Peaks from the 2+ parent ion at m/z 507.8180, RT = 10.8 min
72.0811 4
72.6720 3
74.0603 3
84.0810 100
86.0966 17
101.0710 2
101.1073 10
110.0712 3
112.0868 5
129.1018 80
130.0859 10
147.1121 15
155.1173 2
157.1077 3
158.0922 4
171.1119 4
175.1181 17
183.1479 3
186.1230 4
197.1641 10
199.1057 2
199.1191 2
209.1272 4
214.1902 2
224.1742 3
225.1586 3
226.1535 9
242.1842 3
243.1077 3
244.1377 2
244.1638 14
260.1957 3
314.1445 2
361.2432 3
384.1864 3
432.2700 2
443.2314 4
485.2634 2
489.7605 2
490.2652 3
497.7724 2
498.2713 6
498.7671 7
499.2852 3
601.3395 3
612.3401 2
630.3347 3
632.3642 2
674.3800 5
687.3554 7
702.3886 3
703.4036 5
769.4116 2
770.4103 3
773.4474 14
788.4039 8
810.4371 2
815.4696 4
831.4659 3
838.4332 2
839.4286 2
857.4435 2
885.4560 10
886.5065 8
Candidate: KIVNQATLK (99%)
Elemental formula: C45H83N13O13 | Calculated mass: 1013.6233 Da | Cleavages seen: 5 of 8 | Observed mass: 1013.621 Da | Stretches of unproven order: K1-I2, N4-A6
Peaks accounted for:
- imm K-NH3, 84.08
- y1-H2O, 129.10
- imm L/I, 86.10
- y1, 147.11
- y7, 773.45
- y1-NH3, 130.09
- a1, 101.11
- y6, 674.38
- imm V, 72.08
- b2, 242.18
- y3, 361.24
- imm T, 74.06
- y2, 260.20
- b2-NH3, 225.16
- b2-H2O, 224.17
- imm Q, 101.07
- a2, 214.19
Apparently also in the isolation window: KPTGPMAGVR, 2+, precursor 507.28. Ions: y1 175.12, b2 226.15, y6 630.33, y7 687.36, y8 788.40, y9 885.46

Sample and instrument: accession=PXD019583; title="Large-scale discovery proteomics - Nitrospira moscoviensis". Sample source (organism): Nitrospira moscoviensis. The protease used was trypsin. Run on Q Exactive.